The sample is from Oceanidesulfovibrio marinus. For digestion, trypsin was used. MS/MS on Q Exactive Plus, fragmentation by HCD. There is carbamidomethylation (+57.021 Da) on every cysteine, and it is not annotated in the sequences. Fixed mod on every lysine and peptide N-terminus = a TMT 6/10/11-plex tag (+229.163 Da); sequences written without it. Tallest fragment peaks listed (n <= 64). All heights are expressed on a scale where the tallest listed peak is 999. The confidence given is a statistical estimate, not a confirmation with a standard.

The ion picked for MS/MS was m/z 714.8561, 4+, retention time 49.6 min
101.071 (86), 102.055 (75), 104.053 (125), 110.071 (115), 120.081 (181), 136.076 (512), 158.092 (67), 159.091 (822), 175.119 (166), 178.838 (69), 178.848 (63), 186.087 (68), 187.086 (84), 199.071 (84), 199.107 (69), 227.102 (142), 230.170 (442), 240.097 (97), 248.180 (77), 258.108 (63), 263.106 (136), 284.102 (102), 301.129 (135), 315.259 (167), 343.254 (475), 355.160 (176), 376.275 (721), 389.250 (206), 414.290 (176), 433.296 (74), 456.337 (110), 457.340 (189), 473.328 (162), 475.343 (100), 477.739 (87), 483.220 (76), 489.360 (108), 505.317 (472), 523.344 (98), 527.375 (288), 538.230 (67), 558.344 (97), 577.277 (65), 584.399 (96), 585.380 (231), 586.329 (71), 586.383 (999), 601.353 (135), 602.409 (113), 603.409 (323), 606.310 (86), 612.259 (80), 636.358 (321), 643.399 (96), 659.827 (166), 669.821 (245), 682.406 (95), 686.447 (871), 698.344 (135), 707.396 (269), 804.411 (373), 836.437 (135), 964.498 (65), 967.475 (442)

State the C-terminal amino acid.
K, lysine.

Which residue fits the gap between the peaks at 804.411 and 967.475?
Peak-to-peak difference 163.064; matches tyrosine (Y), residue mass 163.063.

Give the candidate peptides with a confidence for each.
TINMDYWNALSPEQQEAMEK
Match confidence: 98%

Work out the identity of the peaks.
101.07 -> Q immonium; 102.06 -> E immonium; 104.05 -> M immonium; 136.08 -> Y immonium; 159.09 -> W immonium; 230.17 -> whole tag; 355.16 -> int PEQ; 376.28 -> y1; 483.22 -> int PEQQ; 505.32 -> y2; 558.34 -> b3; 612.26 -> int PEQQE; 636.36 -> y3; 659.83 -> y9++; 707.40 -> y4; 804.41 -> b5; 836.44 -> y5; 964.50 -> y6; 967.48 -> b6

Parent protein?
ABC transporter substrate-binding protein (DQK91_16210, A0A6P1ZEA1), residues 235 to 254.